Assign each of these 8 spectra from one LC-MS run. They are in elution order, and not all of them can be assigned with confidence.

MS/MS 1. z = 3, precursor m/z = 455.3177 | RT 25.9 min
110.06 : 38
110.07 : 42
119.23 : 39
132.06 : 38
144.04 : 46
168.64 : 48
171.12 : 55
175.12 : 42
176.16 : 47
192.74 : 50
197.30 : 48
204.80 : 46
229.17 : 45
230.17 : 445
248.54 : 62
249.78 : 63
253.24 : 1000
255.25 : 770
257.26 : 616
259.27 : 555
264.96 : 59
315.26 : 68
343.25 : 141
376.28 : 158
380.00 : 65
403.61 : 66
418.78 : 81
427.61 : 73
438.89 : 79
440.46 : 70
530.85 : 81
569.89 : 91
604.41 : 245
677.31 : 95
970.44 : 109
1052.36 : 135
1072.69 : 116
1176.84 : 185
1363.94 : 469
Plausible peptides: none found

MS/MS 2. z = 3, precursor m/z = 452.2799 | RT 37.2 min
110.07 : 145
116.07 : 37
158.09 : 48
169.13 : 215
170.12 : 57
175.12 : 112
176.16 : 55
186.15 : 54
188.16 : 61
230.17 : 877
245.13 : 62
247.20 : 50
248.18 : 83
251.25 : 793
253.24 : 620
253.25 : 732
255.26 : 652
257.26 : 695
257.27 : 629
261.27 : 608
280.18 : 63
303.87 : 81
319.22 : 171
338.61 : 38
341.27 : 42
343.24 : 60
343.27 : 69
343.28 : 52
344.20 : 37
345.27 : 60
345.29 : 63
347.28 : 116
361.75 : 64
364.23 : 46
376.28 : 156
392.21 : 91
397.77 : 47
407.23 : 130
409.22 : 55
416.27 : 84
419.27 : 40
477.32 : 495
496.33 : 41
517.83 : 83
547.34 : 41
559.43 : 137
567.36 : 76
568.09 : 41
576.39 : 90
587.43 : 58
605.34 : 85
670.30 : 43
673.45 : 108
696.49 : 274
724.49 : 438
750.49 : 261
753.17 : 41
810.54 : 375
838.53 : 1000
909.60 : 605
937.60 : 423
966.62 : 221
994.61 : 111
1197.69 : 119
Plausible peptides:
1. (+229.16)-YK(+229.16)PFVSR (0.60)
Peaks accounted for: y1 (175.12); y5 (605.34); b2 (750.49); b4 (994.61); b5^2 (547.34); y1-17 (158.09); y2-17 (245.13); y3-17 (344.20); a4 (966.62); tag ion (230.17)

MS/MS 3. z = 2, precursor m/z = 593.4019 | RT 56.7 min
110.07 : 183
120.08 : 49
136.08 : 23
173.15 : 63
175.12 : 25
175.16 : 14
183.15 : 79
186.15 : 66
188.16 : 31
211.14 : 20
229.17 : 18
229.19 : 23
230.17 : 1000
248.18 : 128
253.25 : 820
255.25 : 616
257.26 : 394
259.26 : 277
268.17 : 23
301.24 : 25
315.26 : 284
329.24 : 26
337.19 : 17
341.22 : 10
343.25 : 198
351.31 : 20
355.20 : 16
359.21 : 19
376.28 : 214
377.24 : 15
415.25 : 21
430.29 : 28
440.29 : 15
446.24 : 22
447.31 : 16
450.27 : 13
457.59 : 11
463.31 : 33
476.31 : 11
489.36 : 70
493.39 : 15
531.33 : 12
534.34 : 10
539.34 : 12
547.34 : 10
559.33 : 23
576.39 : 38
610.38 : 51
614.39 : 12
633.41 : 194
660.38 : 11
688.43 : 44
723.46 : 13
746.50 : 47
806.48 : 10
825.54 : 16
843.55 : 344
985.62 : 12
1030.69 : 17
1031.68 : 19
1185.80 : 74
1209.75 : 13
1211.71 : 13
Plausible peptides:
1. (+229.16)-LPIGSLK(+229.16) (0.60)
2. (+229.16)-IPIGSLK(+229.16) (0.35)
Peaks accounted for (top candidate): y1 (376.28); y2 (489.36); y3 (576.39); y4 (633.41); y5 (746.50); y6 (843.55); b1 (343.25); y6-18 (825.54); a1 (315.26); p (1185.80); int(PIG) (268.17); int(PIGS) (355.20); tag ion (230.17)

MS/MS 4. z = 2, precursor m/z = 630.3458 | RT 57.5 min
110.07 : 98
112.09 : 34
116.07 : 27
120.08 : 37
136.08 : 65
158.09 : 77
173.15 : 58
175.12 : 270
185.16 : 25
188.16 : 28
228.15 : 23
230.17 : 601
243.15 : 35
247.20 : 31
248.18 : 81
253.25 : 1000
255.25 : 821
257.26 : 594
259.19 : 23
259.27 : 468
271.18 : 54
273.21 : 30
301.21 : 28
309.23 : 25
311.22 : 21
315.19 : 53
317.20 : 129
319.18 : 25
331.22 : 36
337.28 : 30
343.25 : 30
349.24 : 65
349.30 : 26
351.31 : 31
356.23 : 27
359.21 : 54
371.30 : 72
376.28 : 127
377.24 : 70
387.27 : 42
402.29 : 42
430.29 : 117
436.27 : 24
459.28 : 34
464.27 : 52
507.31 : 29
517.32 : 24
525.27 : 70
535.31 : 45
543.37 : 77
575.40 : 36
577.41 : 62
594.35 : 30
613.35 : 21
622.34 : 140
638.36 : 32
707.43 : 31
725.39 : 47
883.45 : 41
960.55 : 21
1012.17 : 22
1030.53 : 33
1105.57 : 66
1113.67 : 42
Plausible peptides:
1. [+229.1629]-FSASLC[+45.9877]K[+229.1629] (0.85)
Peaks accounted for: y1 (376.28); y2 (525.27); y3 (638.36); y4 (725.39); y6 (883.45); b1 (377.24); b2 (464.27); b3 (535.31); b4 (622.34); a1 (349.24); a2 (436.27); a3 (507.31); a4 (594.35); immonium F (120.08); tag ion (230.17)

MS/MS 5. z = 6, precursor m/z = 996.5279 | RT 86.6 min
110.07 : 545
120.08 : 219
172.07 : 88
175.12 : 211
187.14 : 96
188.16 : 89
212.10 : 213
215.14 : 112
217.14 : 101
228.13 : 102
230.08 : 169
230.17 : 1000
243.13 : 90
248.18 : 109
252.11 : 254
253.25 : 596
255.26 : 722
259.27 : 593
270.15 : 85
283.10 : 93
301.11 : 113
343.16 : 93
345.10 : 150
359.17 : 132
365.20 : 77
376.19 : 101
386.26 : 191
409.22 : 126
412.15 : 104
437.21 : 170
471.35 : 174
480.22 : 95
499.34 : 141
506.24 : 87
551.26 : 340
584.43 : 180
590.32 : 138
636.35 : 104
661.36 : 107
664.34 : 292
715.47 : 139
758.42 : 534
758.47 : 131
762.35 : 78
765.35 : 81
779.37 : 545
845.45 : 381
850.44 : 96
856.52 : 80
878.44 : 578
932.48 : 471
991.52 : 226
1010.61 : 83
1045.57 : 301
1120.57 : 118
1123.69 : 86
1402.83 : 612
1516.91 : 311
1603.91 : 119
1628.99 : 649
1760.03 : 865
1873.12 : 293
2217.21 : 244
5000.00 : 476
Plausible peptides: no reliable match

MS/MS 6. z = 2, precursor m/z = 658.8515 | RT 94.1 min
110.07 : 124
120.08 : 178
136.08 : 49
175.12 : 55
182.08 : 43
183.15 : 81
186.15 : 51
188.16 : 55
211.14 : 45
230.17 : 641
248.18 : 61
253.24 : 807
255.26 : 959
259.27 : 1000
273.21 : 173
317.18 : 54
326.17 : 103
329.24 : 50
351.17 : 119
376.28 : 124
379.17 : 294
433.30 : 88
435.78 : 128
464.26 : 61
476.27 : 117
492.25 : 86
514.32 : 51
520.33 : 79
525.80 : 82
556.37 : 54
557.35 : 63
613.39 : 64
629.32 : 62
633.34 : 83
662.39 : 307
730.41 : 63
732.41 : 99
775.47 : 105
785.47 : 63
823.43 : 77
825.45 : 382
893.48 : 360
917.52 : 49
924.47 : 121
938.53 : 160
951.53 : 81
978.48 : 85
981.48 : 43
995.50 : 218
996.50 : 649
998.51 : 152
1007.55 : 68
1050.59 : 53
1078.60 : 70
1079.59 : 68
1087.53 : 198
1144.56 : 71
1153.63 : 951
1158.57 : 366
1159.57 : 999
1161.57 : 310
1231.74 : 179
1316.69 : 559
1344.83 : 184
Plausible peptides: no confident match

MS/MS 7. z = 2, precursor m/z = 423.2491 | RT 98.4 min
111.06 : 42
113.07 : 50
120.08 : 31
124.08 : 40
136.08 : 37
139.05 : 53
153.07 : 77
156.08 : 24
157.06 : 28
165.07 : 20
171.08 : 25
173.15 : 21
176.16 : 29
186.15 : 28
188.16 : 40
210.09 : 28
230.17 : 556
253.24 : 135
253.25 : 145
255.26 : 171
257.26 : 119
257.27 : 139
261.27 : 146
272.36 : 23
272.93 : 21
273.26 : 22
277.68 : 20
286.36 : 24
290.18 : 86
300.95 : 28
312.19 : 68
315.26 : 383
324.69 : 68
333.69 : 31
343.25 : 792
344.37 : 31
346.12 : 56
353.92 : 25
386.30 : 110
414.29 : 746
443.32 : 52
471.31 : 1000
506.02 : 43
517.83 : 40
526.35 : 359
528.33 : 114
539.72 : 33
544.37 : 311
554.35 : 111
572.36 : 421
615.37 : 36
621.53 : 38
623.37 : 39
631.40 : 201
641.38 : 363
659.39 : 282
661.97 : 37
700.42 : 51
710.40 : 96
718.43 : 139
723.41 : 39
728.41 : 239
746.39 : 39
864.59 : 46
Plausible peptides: no confident match

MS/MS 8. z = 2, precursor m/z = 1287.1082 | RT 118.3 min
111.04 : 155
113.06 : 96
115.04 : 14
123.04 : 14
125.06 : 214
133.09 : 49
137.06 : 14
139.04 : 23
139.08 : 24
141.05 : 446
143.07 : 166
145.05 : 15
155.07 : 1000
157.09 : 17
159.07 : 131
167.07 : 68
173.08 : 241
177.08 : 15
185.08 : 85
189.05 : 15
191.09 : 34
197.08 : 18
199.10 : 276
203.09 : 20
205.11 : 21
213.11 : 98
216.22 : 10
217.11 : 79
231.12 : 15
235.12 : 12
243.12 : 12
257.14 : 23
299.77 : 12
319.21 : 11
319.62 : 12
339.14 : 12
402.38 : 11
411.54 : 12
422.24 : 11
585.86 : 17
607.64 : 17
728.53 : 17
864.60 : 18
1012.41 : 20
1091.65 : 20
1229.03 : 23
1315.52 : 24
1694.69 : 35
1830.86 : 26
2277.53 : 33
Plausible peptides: none found

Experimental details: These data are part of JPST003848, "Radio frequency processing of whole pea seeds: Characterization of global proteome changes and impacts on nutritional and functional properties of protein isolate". The analysed material came from Lathyrus oleraceus subsp. oleraceus. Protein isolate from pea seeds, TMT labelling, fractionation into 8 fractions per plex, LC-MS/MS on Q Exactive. Sample conditions: material: seed protein isolate. The peptides come from proteins digested with trypsin. Source instrument: Q Exactive.